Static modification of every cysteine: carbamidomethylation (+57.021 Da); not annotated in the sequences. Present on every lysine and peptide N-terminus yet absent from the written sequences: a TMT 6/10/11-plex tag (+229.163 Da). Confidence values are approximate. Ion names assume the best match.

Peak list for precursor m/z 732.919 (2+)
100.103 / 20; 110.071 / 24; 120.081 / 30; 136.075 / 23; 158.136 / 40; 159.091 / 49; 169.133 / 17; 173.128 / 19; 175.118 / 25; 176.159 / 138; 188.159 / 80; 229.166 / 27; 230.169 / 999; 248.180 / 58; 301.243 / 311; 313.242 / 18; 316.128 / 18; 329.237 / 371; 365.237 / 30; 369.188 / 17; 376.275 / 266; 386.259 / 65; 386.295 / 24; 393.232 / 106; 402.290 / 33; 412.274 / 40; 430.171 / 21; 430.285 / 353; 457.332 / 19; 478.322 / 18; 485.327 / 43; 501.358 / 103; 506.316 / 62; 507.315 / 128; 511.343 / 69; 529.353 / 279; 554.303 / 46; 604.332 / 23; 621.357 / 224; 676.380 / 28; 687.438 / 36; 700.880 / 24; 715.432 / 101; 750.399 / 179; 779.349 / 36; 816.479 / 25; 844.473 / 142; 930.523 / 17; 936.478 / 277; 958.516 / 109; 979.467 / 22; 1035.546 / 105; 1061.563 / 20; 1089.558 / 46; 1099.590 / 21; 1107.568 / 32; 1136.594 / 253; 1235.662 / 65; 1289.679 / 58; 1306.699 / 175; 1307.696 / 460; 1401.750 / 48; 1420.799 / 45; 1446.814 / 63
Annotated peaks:
cleaved tag	230.169
b1	329.237
b2	430.285
a1	301.243
b3	529.353
y5	936.478
y1	376.275
y7	1136.594
y3	621.357
y4	750.399
b5	844.473
y2	507.315
b6	958.516
y6	1035.546
a3	501.358
b4	715.432
b3-H2O	511.343
imm(W)	159.091
b7	1089.558
b2-H2O	412.274
a4	687.438
a2	402.290
a5	816.479
y3-NH3	604.332
int(WEN)	430.171
a7	1061.563
int(WE)	316.128
a6	930.523
Call: VTVWENMK
Match confidence: almost certain
Could also be: nothing close
Formula: C61[13C]8H111N13[15N]2O17S | Monoisotopic mass: 1463.8212 Da | Matched intensity: 69% | Bond coverage: 7 of 7 | Protein: VWFA domain-containing protein (NEMVEDRAFT_v1g207953, A7S7E3) | Position in protein: 2074-2081 | Organism: Nematostella vectensis | Precursor neutral mass: 1463.823 Da

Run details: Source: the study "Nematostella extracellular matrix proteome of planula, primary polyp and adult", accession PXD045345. The origin of the sample is Nematostella vectensis. Experimental condition: material: decellularized mesoglea (extracellular matrix). The digestion used trypsin. Data were collected on Q Exactive.